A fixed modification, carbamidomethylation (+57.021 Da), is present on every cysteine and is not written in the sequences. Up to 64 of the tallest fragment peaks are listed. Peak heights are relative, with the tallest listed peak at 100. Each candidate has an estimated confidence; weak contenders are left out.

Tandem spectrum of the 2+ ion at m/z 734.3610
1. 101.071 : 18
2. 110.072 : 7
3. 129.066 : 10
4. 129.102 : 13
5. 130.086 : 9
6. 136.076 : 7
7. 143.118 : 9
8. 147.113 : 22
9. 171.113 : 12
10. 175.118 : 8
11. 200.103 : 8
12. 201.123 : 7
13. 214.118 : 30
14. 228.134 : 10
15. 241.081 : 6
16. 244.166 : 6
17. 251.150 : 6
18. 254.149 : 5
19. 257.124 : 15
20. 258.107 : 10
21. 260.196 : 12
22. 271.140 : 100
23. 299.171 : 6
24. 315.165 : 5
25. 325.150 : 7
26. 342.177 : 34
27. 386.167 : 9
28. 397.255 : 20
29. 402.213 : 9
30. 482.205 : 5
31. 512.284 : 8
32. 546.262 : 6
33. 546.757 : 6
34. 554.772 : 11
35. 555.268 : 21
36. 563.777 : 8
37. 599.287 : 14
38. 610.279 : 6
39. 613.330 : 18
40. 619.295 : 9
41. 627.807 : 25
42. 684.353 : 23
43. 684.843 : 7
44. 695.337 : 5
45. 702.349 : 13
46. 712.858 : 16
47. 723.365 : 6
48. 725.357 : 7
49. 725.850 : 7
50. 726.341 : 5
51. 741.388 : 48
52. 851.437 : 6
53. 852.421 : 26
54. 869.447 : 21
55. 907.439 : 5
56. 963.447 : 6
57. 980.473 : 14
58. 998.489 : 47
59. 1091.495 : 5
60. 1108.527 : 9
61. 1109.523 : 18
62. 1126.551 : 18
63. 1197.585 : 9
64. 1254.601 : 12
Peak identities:
147.11	y1 +K
260.20	y2 +I
397.26	y3 +H
512.28	y4 +D
613.33	y5 +T
741.39	y7 +GA
869.45	y8 +Q
998.49	y9 +E
1126.55	y10 +Q
563.78	y10++
1197.59	y11 +A
1254.60	y12 +G
627.81	y12++
684.35	y13++ +L
214.12	b2 +(carb)-GL
271.14	b3 +G
342.18	b4 +A
129.10	y1-H2O
130.09	y1-NH3
851.44	y8-H2O
852.42	y8-NH3
980.47	y9-H2O
1108.53	y10-H2O
1109.52	y10-NH3
554.77	y10-H2O++
555.27	y10-NH3++
619.30	y12-NH3++
725.36	precursor-H2O++
725.85	precursor-NH3++
129.07	GA internal
143.12	LG-CO internal
171.11	LG internal
200.10	AQ internal
251.15	HI internal
257.12	GAQ internal
258.11	QE internal
386.17	QEQ internal
101.07	imm(Q)
110.07	imm(H)
Call: (carb)-GLGAQEQGATDHIK 0.99
Bond coverage: 12 of 13 | From protein: PIN2/TERF1-interacting telomerase inhibitor 1 (PINX1, Q96BK5) | Taxon: Homo sapiens | Precursor neutral mass: 1466.707 Da | Order not fixed by the main ion series: G8-A9

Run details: This sample is of Homo sapiens origin. Sample conditions: material: cell line; strain: TYKNUCP. Proteins were proteolysed with trypsin. Acquired with HCD fragmentation.